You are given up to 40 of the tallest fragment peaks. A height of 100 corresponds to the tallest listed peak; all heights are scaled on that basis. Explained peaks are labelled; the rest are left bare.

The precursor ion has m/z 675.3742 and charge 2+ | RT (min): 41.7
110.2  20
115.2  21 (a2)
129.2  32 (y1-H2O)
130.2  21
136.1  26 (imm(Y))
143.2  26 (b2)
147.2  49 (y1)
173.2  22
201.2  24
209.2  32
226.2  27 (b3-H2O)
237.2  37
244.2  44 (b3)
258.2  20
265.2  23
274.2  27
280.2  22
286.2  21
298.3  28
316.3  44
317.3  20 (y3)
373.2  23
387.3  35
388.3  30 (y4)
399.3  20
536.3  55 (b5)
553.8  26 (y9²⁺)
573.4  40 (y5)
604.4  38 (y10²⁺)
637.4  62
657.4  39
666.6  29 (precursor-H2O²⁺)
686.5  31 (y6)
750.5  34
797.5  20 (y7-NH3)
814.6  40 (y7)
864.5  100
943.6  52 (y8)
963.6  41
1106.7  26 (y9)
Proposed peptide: AATYEQIK[+57.0215]AAVK (highly likely)
Mods: carbamidomethylation on K8; Share of listed intensity explained: 48%; Residues the ladder does not order: A10-V11

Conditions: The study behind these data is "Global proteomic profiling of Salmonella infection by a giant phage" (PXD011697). Experimental condition: organism: Salmonella enterica serovar Typhimurium; material: cells; medium: M9CA medium with glucose. Peptides were produced with trypsin as the protease. Data acquired on Orbitrap Fusion Lumos. The fragment scans are low resolution (about ±0.5 m/z).